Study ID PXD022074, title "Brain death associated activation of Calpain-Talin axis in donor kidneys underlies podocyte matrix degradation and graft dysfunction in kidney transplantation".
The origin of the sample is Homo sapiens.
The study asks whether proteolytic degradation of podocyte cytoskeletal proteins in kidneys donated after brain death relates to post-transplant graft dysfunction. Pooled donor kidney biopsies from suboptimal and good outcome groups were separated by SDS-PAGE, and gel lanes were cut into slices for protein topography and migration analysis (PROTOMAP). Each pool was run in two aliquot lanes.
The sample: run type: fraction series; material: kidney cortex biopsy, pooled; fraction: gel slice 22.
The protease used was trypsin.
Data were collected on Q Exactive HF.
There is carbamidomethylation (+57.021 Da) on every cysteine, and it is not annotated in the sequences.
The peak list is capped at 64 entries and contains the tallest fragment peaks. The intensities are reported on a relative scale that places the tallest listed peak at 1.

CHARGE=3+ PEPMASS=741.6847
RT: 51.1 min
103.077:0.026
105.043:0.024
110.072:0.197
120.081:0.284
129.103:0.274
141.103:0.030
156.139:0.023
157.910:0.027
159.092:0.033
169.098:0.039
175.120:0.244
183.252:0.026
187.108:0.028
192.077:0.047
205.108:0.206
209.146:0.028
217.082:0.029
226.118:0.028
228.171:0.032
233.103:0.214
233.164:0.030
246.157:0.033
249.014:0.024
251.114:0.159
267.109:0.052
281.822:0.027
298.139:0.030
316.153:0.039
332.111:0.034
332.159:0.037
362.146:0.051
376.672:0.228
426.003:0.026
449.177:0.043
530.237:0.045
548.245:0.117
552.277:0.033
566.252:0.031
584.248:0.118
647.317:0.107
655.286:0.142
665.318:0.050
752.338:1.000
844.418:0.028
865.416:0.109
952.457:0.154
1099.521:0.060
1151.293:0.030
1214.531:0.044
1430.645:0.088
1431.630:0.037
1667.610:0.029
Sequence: [+42.0106]-AHESVVKSEDFSLPAYMDR [good, 90%]
Molecular formula: C97H147N25O33S; Monoisotopic mass: 2222.0314 Da; Error: +0.4 ppm; Bond coverage: 12 of 18; Protein: Cytochrome c oxidase subunit 4 isoform 1, mitochondrial (COX4I1, P13073); Position in protein: 23-41; Species: Homo sapiens; Measured neutral mass: 2222.032 Da; Order not fixed by the main ion series: A1-H2, E3-V5, S8-E9, Y16-D18
Fragment assignments:
| m/z | ion |
|---|---|
| 175.120 | y1 |
| 584.248 | y4 |
| 655.286 | y5 |
| 752.338 | y6 |
| 376.672 | y6^2 |
| 865.416 | y7 |
| 952.457 | y8 |
| 1099.521 | y9 |
| 1214.531 | y10 |
| 1430.645 | y12 |
| 251.114 | b2 |
| 566.252 | b5 |
| 665.318 | b6 |
| 233.103 | b2-18 |
| 362.146 | b3-18 |
| 449.177 | b4-18 |
| 548.245 | b5-18 |
| 647.317 | b6-18 |
| 141.103 | internal-PA-28 |
| 169.098 | internal-PA |
| 187.108 | internal-SV |
| 217.082 | internal-ES |
| 228.171 | internal-VK |
| 267.109 | internal-HE |
| 332.159 | internal-PAY |
| 110.072 | H immonium |
| 120.081 | F immonium |